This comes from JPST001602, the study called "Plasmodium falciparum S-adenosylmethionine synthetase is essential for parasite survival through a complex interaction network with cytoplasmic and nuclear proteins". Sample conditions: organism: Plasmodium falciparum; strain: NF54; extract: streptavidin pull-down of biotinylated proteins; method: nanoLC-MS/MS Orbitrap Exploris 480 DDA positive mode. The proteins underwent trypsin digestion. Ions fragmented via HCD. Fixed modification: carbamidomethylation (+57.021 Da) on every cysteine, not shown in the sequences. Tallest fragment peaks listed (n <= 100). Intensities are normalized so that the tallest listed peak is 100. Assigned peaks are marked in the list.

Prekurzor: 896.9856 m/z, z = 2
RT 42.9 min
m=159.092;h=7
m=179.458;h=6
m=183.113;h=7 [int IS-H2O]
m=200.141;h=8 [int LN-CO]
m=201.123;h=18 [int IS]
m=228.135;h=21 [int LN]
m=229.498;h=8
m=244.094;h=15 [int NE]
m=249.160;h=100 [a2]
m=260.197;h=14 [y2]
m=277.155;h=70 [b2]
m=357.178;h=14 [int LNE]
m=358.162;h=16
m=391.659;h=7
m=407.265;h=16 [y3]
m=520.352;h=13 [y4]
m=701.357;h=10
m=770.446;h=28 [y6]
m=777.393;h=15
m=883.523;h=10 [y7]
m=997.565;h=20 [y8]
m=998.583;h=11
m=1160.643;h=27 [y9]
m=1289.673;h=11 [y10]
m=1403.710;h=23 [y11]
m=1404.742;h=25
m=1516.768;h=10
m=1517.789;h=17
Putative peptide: LYLNEYNISYIFIK - 99%
Modifications: none
Molecular formula: C88H129N17O23
Observed mass: 1791.957 Da
Residues whose order the peaks leave open: L1-Y2, S9-Y10, I13-K14